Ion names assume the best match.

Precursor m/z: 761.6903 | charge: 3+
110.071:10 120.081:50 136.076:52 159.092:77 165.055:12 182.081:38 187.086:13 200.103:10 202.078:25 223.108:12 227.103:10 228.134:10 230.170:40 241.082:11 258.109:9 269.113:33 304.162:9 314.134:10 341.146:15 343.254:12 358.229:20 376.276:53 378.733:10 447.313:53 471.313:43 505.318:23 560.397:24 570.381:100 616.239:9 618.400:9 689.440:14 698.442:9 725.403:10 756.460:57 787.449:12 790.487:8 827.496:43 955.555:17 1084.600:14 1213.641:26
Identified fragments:
* 182.081 = y1
* 269.113 = y2
* 358.229 = b1
* 471.313 = b2
* 570.381 = b3
* 756.460 = b4
* 827.496 = b5
* 955.555 = b6
* 1084.600 = b7
* 1213.641 = b8
* 200.103 = int AQ
* 227.103 = int EP
* 258.109 = int QE
* 341.146 = int PEN
* 616.239 = int PENM[+15.9949]GA
* 136.076 = immonium Y
* 159.092 = immonium W
* 230.170 = tag ion
Hits: {"[+229.1629]-QLVWAQEEPENM[+15.9949]GAWSY": "55%", "[+229.1629]-QLVWAQEEPENMGAW[+15.9949]SY": "40%"}
These differ only in where the modification sits.
Protein: oxoglutarate dehydrogenase (succinyl-transferring) (EU348_07545, A0A411DKZ5)
Protein positions: 868-884
Observed mass: 2282.049 Da

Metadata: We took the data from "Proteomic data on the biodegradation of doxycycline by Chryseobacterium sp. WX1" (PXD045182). Organism of origin: Chryseobacterium sp. P567. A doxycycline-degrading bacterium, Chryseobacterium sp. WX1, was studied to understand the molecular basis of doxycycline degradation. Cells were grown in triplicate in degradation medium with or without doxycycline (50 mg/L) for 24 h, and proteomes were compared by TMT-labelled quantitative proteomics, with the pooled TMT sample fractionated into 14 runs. Experimental condition: strain: WX1; material: cells; time: 24 h; medium: doxycycline degradation medium. The digest was prepared with trypsin. Mass spectrometer Orbitrap Exploris 480, fragmentation HCD.